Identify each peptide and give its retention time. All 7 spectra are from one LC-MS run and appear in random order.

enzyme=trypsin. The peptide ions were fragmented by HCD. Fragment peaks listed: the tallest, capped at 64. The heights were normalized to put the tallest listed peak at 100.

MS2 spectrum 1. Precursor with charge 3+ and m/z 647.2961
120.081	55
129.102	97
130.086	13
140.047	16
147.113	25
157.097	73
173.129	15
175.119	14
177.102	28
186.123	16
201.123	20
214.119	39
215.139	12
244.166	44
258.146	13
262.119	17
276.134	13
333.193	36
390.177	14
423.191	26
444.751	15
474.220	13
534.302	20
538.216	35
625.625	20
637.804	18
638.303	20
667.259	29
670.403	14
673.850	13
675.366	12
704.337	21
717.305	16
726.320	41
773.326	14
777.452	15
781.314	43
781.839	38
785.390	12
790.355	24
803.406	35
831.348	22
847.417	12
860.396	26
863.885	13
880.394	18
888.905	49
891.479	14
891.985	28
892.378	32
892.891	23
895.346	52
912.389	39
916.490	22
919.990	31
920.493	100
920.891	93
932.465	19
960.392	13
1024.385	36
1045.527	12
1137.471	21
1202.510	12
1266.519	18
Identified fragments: 129.102: a(2), 157.097: b(2), 120.081: imm(F), 895.346: y(7), 726.320: y(12) 2+, 912.389: y(16)-NH3 2+, 214.119: b(3), 781.839: y(13)-NH3 2+, 1024.385: y(8), 538.216: y(4), 803.406: b(8), 667.259: y(5), 423.191: y(3), 147.113: y(1), 790.355: y(13) 2+, 831.348: y(7)-CH4SO, 916.490: b(9), 1137.471: y(9), 1266.519: y(10), 262.119: internal GGF, 717.305: y(6)-CH4SO, 186.123: a(3), 390.177: internal GGFQ, 960.392: y(8)-CH4SO, 863.885: y(14) 2+, 130.086: y(1)-NH3, 276.134: internal FQ, 474.220: y(4)-CH4SO, 258.146: y(2)-H2O, 785.390: b(8)-H2O, 1202.510: y(10)-CH4SO, 1045.527: b(10)
Likeliest peptide: VGGFQGKEIENNEDM[Oxidation]EK
Estimated probability: 99%
Other candidates: none found
RT (min): 13.3

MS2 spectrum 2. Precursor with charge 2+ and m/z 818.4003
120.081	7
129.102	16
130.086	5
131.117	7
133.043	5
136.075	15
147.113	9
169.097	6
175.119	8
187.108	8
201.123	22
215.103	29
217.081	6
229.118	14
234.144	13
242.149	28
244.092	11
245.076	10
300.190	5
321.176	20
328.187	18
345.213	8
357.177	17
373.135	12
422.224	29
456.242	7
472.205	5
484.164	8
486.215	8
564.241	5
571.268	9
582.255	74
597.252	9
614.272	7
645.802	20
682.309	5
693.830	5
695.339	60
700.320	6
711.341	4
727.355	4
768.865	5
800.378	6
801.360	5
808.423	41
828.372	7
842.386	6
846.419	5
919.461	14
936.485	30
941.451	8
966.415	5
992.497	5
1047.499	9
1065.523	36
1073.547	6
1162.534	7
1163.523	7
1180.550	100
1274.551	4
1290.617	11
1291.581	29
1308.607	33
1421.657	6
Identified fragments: 1180.550: y(10), 582.255: y(5), 695.339: y(6), 808.423: y(7), 1065.523: y(9), 1308.607: y(11), 936.485: y(8), 422.224: y(4), 215.103: b(2), 1291.581: y(11)-NH3, 242.149: internal IQ, 201.123: internal DI-CO, 321.176: y(3), 645.802: y(11)-H2O 2+, 328.187: b(3), 357.177: internal DIQ, 129.102: y(1)-H2O, 229.118: internal DI, 919.461: y(8)-NH3, 234.144: y(2), 373.135: internal QDE, 244.092: internal QD, 245.076: internal DE, 147.113: y(1), 571.268: b(5), 941.451: b(8), 187.108: a(2), 1162.534: y(10)-H2O, 1163.523: y(10)-NH3, 456.242: b(4), 828.372: b(7), 700.320: b(6), 800.378: a(7), 217.081: internal DE-CO, 564.241: y(5)-H2O, 472.205: internal DIQD, 682.309: b(6)-H2O, 300.190: a(3), 768.865: y(13) 2+, 133.043: imm(C(cam)), 130.086: y(1)-NH3
Likeliest peptide: VDIQDEQLLC[Carbamidomethyl]TSSK
Estimated probability: 99%
Other candidates: none found
RT (min): 36.0

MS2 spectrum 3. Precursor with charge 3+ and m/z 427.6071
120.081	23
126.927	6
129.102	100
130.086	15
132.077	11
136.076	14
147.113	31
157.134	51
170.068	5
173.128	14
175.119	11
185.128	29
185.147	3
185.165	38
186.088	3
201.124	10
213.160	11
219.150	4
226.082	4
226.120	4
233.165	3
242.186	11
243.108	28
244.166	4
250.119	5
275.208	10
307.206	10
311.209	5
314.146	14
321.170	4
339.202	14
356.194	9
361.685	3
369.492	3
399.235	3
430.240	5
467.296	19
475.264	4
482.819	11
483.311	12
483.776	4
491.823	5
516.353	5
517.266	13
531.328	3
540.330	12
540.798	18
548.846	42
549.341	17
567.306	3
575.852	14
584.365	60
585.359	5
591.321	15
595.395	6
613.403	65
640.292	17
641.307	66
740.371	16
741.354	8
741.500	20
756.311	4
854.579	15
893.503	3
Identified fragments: 129.102: y(1)-H2O, 613.403: y(6), 584.365: y(11) 2+, 157.134: a(2), 548.846: y(10) 2+, 147.113: y(1), 185.128: b(2), 741.500: y(7), 467.296: internal QIKP, 854.579: y(8), 130.086: y(1)-NH3, 314.146: internal ANQ, 575.852: y(11)-NH3 2+, 339.202: internal PGAI, 540.330: y(10)-NH3 2+, 483.311: y(9)-NH3 2+, 307.206: y(6) 2+, 275.208: y(2), 356.194: internal NQI, 491.823: y(9) 2+, 516.353: y(5), 226.120: internal PGA
Likeliest peptide: LANQIKPGAIKK
Estimated probability: 99%
Other candidates: none found
RT (min): 8.1

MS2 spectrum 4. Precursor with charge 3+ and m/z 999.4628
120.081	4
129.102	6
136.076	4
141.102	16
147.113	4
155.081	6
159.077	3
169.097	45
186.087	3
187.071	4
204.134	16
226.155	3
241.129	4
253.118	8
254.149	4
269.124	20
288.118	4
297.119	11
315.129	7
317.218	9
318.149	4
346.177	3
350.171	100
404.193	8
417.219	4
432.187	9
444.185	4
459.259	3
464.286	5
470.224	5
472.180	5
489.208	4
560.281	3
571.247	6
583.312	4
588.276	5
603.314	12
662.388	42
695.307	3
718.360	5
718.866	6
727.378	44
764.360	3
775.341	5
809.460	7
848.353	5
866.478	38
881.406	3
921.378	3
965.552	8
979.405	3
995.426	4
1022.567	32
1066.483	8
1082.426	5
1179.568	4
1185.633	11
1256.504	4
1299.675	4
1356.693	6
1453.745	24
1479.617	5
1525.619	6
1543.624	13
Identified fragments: 727.378: y(14) 2+, 662.388: y(6), 866.478: y(8), 1022.567: y(10), 1453.745: y(14), 269.124: internal PGN, 204.134: y(2), 1543.624: b(14), 1185.633: y(11), 297.119: b(3)-H2O, 317.218: y(3), 432.187: internal PGNY, 965.552: y(9), 315.129: b(3), 809.460: y(7), 718.866: y(14)-NH3 2+, 1356.693: y(13), 129.102: y(1)-H2O, 155.081: internal PG, 1525.619: b(14)-H2O, 1479.617: b(14)-CH4SO, 464.286: y(4), 588.276: internal PGNYGV, 288.118: internal ETG, 136.076: imm(Y), 120.081: imm(F), 489.208: internal PGNYG, 1299.675: y(12), 187.071: b(2), 1256.504: b(11), 147.113: y(1), 444.185: b(4)-H2O, 459.259: internal PTFL, 159.077: a(2), 186.087: internal GQ, 921.378: b(8)-H2O, 346.177: internal FPT
Likeliest peptide: EGQFSM[Oxidation]KDSTETGEPGNYGVGFPTFLGK
Estimated probability: 99%
Other candidates: none found
RT (min): 61.4

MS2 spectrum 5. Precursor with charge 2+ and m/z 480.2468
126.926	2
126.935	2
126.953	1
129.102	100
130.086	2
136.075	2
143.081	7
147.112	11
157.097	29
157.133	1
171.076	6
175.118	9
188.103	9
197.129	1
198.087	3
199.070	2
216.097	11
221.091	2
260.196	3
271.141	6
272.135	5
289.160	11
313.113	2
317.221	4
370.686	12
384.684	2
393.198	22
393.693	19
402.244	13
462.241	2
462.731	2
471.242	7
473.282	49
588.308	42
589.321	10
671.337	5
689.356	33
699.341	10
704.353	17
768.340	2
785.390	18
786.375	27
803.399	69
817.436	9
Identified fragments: 129.102: a(2), 803.399: y(7), 473.282: y(4), 588.308: y(5), 689.356: y(6), 157.097: b(2), 786.375: y(7)-NH3, 393.198: y(7)-H2O 2+, 393.693: y(7)-NH3 2+, 402.244: y(3), 289.160: y(2), 216.097: internal NT, 175.118: y(1), 188.103: internal NT-CO, 471.242: parent-H2O 2+, 271.141: b(3), 272.135: y(2)-NH3, 671.337: b(7), 198.087: internal NT-H2O
Likeliest peptide: GVNTDALNR
Estimated probability: 99%
Other candidates: none found
RT (min): 11.4

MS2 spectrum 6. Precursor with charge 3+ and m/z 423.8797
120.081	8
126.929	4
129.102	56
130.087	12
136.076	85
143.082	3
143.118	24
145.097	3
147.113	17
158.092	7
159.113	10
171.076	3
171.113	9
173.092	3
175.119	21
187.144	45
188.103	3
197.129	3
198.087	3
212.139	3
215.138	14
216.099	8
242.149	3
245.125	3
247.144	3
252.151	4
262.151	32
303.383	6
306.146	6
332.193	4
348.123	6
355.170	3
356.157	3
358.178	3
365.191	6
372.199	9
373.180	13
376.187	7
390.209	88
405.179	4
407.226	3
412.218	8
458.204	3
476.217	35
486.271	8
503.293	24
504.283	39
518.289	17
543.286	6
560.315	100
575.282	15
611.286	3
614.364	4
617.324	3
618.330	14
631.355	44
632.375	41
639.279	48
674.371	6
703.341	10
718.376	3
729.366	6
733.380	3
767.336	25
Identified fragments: 560.315: y(5), 390.209: y(3), 136.076: imm(Y), 639.279: b(5), 631.355: y(6), 476.217: b(4), 262.151: y(2), 767.336: b(7), 143.118: internal GL-CO, 503.293: y(4), 175.119: y(1), 575.282: b(5)-CH4SO, 373.180: y(3)-NH3, 703.341: b(7)-CH4SO, 372.199: y(3)-H2O, 171.113: internal GL, 412.218: b(4)-CH4SO, 486.271: y(4)-NH3, 216.099: internal QS, 158.092: y(1)-NH3, 348.123: internal M[Oxidation]EA, 543.286: y(5)-NH3, 306.146: internal AYA, 252.151: y(4) 2+, 405.179: b(3), 188.103: internal QS-CO, 245.125: y(2)-NH3, 458.204: b(4)-H2O, 611.286: a(5), 242.149: internal LQ, 212.139: b(2)-CH4SO, 198.087: internal QS-H2O
Likeliest peptide: KM[Oxidation]EAYAGLQSR
Estimated probability: 99%
Other candidates: none found
RT (min): 7.3

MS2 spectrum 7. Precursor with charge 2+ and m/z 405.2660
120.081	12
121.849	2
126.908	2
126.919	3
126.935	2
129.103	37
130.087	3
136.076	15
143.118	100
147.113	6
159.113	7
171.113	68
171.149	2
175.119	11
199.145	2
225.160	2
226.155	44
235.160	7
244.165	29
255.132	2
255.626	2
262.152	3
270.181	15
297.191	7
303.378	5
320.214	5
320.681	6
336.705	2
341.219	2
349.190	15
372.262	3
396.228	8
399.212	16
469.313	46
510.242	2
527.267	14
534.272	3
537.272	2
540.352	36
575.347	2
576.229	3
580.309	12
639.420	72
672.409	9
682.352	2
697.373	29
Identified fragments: 143.118: a(2), 639.420: y(6), 171.113: b(2), 469.313: y(4), 226.155: y(2)-H2O, 129.103: y(1)-H2O, 540.352: y(5), 244.165: y(2), 270.181: b(3), 235.160: y(4) 2+, 297.191: internal APK, 147.113: y(1), 320.214: y(6) 2+, 372.262: y(3), 130.087: y(1)-NH3, 341.219: b(4)
Likeliest peptide: LGVAPKPK
Estimated probability: 98%
Other candidates: none found
RT (min): 3.3